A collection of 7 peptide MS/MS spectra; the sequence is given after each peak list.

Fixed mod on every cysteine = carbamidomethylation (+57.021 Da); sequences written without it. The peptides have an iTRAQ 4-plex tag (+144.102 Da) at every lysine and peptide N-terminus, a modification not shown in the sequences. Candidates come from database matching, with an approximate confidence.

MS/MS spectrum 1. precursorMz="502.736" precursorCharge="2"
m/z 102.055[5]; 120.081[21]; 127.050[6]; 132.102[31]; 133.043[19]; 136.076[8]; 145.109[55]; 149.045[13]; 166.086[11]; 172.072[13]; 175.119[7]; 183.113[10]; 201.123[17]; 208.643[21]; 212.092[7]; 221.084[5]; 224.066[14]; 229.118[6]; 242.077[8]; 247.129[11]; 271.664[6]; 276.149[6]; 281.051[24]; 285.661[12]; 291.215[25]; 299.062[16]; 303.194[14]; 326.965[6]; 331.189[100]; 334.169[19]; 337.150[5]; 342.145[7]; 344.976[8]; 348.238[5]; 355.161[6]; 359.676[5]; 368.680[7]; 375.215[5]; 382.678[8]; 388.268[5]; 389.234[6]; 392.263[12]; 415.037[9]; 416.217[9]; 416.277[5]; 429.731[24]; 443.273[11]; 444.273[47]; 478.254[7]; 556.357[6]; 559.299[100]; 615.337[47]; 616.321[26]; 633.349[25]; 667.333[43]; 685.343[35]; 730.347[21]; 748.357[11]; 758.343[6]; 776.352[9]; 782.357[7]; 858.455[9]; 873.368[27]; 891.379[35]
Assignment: WLDGCD(-18.01)L
Match confidence: 90%
Mods: dehydration on D6
From protein: Lysozyme-like protein 4 (Lyzl4, Q9D925)
What each peak is: 132.102 y1 | 229.118 y2 | 331.189 b1 | 444.273 b2 | 559.299 b3 | 616.321 b4 | 776.352 b5 | 873.368 b6 | 758.343 b5-18 | 303.194 a1 | 416.277 a2 | 748.357 a5 | 133.043 imm(C(cam)) | 145.109 intact tag

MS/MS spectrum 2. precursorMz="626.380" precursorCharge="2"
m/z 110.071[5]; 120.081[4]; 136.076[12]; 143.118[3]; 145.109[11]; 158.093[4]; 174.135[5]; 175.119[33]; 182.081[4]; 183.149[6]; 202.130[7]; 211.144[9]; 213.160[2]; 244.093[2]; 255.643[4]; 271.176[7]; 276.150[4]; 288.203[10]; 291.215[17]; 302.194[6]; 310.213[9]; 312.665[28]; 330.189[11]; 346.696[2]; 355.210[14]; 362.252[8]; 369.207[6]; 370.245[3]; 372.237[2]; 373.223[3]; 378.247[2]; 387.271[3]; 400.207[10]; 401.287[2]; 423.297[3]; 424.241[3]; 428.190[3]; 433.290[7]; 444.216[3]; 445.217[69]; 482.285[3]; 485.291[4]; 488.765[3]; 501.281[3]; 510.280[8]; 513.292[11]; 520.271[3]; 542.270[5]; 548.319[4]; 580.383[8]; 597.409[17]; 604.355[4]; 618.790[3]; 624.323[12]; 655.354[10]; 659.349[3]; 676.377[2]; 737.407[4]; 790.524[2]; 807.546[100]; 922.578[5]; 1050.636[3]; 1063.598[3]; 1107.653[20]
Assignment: GQDPIPIVLR
Match confidence: 99%
Mods: only the fixed ones
From protein: Rho GTPase-activating protein 1 (Arhgap1, Q5FWK3)
Peptide ends: one end was not made by the enzyme
What each peak is: 175.119 y1 | 288.203 y2 | 387.271 y3 | 597.409 y5 | 807.546 y7 | 922.578 y8 | 1050.636 y9 | 202.130 b1 | 330.189 b2 | 445.217 b3 | 542.270 b4 | 655.354 b5 | 158.093 y1-17 | 271.176 y2-17 | 370.245 y3-17 | 580.383 y5-17 | 790.524 y7-17 | 428.190 b3-17 | 174.135 a1 | 302.194 a2 | 183.149 int PI-28 | 211.144 int PI | 213.160 int IV | 244.093 int QD | 310.213 int PIV | 423.297 int IPIV | 145.109 intact tag

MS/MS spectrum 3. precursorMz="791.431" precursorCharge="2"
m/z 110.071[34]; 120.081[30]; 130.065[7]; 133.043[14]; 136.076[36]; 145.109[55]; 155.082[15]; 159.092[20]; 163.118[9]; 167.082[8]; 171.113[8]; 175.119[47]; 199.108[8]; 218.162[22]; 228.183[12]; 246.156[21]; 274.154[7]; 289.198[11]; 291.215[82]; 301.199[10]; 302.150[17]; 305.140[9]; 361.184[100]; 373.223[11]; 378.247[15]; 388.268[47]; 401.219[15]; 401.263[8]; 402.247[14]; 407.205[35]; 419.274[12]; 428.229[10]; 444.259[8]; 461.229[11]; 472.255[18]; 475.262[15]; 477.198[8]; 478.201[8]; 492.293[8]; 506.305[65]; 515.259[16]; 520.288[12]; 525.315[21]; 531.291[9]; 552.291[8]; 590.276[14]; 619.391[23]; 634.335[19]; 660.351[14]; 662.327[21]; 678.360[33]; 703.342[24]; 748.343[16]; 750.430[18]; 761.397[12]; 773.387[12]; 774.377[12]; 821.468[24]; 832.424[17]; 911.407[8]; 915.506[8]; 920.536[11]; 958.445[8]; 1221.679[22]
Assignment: TDPGFVAMISQK
Match confidence: 99%
Mods: only the fixed ones
From protein: Bactericidal permeability-increasing protein (Bpi, Q67E05)
Peptide ends: one end was not made by the enzyme
What each peak is: 291.215 y1 | 419.274 y2 | 506.305 y3 | 619.391 y4 | 750.430 y5 | 821.468 y6 | 920.536 y7 | 1221.679 y10 | 246.156 b1 | 361.184 b2 | 515.259 b4 | 662.327 b5 | 761.397 b6 | 401.263 y2-18 | 402.247 y2-17 | 218.162 a1 | 634.335 a5 | 155.082 int PG | 171.113 int VA | 302.150 int PGF | 401.219 int PGFV | 472.255 int PGFVA | 120.081 imm(F) | 145.109 intact tag

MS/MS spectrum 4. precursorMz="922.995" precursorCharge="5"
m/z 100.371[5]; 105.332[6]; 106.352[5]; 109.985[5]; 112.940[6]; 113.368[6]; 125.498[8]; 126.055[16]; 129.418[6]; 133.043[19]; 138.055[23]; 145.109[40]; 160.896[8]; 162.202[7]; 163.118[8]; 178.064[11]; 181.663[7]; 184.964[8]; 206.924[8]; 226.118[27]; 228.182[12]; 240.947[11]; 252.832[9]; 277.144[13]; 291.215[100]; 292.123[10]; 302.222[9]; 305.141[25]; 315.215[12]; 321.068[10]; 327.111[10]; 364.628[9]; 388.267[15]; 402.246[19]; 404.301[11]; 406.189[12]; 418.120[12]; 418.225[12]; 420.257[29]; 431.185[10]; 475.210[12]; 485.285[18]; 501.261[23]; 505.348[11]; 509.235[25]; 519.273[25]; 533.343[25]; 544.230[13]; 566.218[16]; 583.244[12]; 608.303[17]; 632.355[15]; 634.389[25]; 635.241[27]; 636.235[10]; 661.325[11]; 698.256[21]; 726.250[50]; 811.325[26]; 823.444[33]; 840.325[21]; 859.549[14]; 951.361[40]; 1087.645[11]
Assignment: CTCCPQPPPCCAQPTCCSSENKTESDSDTSGQTLEK with an M+1 precursor
Match confidence: 85%
Other possibilities: none of these 15%
Mods: only the fixed ones
From protein: Sperm mitochondrial-associated cysteine-rich protein (Smcp, P15265)
What each peak is: 291.215 y1 | 420.257 y2 | 533.343 y3 | 634.389 y4 | 305.141 b1 | 406.189 b2 | 566.218 b3 | 726.250 b4 | 951.361 b6 | 402.246 y2-18 | 277.144 a1 | 698.256 a4 | 418.120 int CCP | 133.043 imm(C(cam)) | 145.109 intact tag

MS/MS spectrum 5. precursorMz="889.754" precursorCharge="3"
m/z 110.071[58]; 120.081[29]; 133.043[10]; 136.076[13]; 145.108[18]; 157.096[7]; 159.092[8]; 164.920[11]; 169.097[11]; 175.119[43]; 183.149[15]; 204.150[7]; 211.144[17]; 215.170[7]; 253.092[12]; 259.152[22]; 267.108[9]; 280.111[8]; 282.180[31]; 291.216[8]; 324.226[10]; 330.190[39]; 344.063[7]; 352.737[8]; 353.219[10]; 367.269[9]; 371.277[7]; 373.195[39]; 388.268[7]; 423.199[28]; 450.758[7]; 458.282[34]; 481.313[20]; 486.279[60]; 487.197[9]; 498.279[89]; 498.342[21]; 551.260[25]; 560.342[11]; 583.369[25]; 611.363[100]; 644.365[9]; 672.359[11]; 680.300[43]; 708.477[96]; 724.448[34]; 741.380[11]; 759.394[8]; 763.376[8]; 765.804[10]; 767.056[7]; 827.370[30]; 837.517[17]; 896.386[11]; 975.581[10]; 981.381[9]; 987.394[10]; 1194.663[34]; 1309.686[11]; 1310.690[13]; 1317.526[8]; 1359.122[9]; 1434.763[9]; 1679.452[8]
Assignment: YDQEFCFSHN(+0.98)GYHEPLPLLR
Match confidence: 90%
Mods: deamidation on N10
From protein: B box and SPRY domain-containing protein (Bspry, Q80YW5)
What each peak is: 175.119 y1 | 498.342 y4 | 708.477 y6 | 837.517 y7 | 1194.663 y10 | 1309.686 y11 | 423.199 b2 | 551.260 b3 | 680.300 b4 | 827.370 b5 | 987.394 b6 | 765.804 b11(2+) | 481.313 y4-17 | 324.226 int LPL | 487.197 int FSHN(+0.98) | 110.071 imm(H) | 120.081 imm(F) | 133.043 imm(C(cam)) | 136.076 imm(Y) | 145.108 intact tag | 1310.690 y11+i

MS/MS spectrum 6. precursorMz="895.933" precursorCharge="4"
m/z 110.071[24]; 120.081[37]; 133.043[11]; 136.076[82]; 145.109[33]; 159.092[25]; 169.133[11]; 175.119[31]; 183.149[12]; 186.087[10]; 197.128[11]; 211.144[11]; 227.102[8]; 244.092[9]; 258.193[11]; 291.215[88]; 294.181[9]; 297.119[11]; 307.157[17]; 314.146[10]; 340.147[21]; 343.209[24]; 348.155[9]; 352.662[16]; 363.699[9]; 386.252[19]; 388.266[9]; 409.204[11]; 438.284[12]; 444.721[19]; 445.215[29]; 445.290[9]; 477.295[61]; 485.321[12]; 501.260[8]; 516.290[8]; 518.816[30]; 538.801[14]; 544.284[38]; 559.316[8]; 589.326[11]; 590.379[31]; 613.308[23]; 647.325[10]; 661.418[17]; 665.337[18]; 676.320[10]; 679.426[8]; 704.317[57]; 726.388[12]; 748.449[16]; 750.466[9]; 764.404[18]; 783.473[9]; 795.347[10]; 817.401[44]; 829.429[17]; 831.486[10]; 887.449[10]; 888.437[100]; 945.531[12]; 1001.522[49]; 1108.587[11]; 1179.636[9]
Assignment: N(+0.98)GQVCLALYGDGAANQGQVFEAYNM(+15.99)SALWK
Match confidence: 90%
Mods: deamidation on N1 and oxidation on M25
From protein: Pyruvate dehydrogenase E1 component subunit alpha, testis-specific form, mitochondrial (Pdha2, P35487)
What each peak is: 291.215 y1 | 477.295 y2 | 590.379 y3 | 661.418 y4 | 748.449 y5 | 445.215 b3 | 544.284 b4 | 704.317 b5 | 817.401 b6 | 888.437 b7 | 1001.522 b8 | 831.486 y6-64 | 945.531 y7-64 | 1108.587 y8-64 | 1179.636 y9-64 | 613.308 y9-18(2+) | 516.290 a4 | 676.320 a5 | 186.087 int GQ | 244.092 int DGA | 314.146 int ANQ | 348.155 int FEA | 120.081 imm(F) | 133.043 imm(C(cam)) | 136.076 imm(Y) | 159.092 imm(W) | 145.109 intact tag

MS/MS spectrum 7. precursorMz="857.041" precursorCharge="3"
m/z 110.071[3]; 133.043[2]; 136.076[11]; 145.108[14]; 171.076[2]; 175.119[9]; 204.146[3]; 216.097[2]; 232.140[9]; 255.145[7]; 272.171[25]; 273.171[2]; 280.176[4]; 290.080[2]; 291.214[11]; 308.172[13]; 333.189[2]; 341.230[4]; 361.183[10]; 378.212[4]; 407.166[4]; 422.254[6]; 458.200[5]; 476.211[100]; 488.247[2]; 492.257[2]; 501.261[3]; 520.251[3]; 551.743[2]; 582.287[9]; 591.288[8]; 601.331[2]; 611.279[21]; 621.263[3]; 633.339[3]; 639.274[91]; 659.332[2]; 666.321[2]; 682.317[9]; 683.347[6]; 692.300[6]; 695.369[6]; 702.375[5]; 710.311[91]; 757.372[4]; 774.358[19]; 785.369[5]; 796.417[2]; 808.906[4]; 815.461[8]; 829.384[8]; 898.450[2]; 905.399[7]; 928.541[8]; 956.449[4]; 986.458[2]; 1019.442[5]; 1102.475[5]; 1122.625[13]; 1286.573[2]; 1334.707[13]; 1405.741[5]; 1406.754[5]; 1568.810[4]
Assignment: PVCGTDMNTYSNECTLCMK
Match confidence: 90%
Mods: only the fixed ones
From protein: Serine protease inhibitor Kazal-type 2 (Spink2, Q8BMY7)
Peptide ends: one end was not made by the enzyme
What each peak is: 291.214 y1 | 422.254 y2 | 582.287 y3 | 695.369 y4 | 796.417 y5 | 956.449 y6 | 1286.573 y9 | 341.230 b2 | 501.261 b3 | 659.332 b5 | 774.358 b6 | 905.399 b7 | 1019.442 b8 | 1102.475 b9-18 | 133.043 imm(C(cam)) | 136.076 imm(Y) | 145.108 intact tag

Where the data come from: The sample originates from Mus musculus. Experimental condition: material: sperm; itraq mix: Cmtm4 knockout and wild type. Digestion protease: trypsin. The instrument in this experiment was Q Exactive.